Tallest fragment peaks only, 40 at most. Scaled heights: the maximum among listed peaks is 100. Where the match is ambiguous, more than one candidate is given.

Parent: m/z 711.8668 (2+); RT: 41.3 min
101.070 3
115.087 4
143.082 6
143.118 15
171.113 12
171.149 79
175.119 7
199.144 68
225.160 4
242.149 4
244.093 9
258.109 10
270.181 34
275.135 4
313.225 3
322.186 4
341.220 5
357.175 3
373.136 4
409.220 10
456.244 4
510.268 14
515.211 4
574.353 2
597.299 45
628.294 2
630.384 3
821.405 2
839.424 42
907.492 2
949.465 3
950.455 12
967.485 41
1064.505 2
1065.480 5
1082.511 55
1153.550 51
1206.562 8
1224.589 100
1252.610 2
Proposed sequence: VVAADQELSTSFR, probability 0.99
Calculated monoisotopic mass: 1421.7151 Da; Matched intensity: 95%; Backbone bonds with an ion: 10 of 12; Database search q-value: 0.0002; Protein match: Glycolipid transfer protein domain-containing protein (SMACR_01205, A0A8S8ZVZ2); Organism: Sordaria macrospora; Observed mass: 1421.719 Da; Peptide ends: one end was not made by the enzyme; Order not shown by the fragments: E7-L8
Identified fragments:
101.070 3 imm(Q)
115.087 4 internal AA-CO
143.082 6 internal AA
143.118 15 internal VA-CO
171.113 12 internal VA
171.149 79 a2
175.119 7 y1
199.144 68 b2
225.160 4 none
242.149 4 internal VAA
244.093 9 internal DQ
258.109 10 internal QE
270.181 34 b3
275.135 4 none
313.225 3 a4
322.186 4 y2
341.220 5 b4
357.175 3 internal VAAD
373.136 4 internal DQE
409.220 10 y3
456.244 4 b5
510.268 14 y4
515.211 4 none
574.353 2 none
597.299 45 y5
628.294 2 none
630.384 3 none
821.405 2 none
839.424 42 y7
907.492 2 none
949.465 3 y8-H2O
950.455 12 y8-NH3
967.485 41 y8
1064.505 2 y9-H2O
1065.480 5 y9-NH3
1082.511 55 y9
1153.550 51 y10
1206.562 8 none
1224.589 100 y11
1252.610 2 none

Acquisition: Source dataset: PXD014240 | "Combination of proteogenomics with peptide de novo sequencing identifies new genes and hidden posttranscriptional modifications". Biological source: Sordaria macrospora. Experimental condition: strain: R19027 (wild type); genotype: wild type; genome: PRJNA391581; material: mycelium; time: 7 days; medium: BMM liquid medium; method: trypsin digestion, pH 8. Protease used: trypsin.